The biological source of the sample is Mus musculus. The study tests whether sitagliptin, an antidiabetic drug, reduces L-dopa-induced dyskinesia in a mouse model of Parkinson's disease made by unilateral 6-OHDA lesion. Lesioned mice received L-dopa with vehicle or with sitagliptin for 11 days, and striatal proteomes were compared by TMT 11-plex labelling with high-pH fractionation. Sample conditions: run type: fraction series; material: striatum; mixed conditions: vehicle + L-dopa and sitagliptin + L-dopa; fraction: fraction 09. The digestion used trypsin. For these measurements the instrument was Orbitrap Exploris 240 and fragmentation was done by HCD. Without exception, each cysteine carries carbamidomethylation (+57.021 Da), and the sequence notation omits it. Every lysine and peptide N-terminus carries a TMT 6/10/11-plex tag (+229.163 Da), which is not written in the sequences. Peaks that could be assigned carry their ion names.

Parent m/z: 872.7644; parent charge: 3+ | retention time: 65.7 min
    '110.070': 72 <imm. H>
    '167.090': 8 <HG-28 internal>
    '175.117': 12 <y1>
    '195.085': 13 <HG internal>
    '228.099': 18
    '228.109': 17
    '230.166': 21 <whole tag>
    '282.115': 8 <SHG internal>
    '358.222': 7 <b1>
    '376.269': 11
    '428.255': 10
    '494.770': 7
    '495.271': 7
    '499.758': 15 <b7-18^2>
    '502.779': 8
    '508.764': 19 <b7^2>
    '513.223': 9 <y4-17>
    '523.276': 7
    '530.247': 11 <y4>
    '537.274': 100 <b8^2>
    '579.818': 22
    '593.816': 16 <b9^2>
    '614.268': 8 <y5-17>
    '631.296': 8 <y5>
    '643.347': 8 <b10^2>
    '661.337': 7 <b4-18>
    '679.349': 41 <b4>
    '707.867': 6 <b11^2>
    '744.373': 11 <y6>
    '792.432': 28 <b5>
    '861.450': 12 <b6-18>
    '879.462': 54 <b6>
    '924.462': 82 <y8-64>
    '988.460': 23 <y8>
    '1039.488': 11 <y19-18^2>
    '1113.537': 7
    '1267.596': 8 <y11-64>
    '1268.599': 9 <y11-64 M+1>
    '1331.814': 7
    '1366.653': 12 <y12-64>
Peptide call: QYGTISHGIVEVDPM(+15.99)LTPEER [99%]
Mods: oxidation on M15 | Chemical formula: C111[13C]4H183N28[15N]O38S | Precursor error: -14.9 ppm | Explained intensity: 84% | Backbone bonds with an ion: 14 of 20 | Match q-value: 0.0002 | Measured neutral mass: 2615.271 Da | Order not fixed by the main ion series: Y2-T4, V12-D13, P14-M15, P18-E20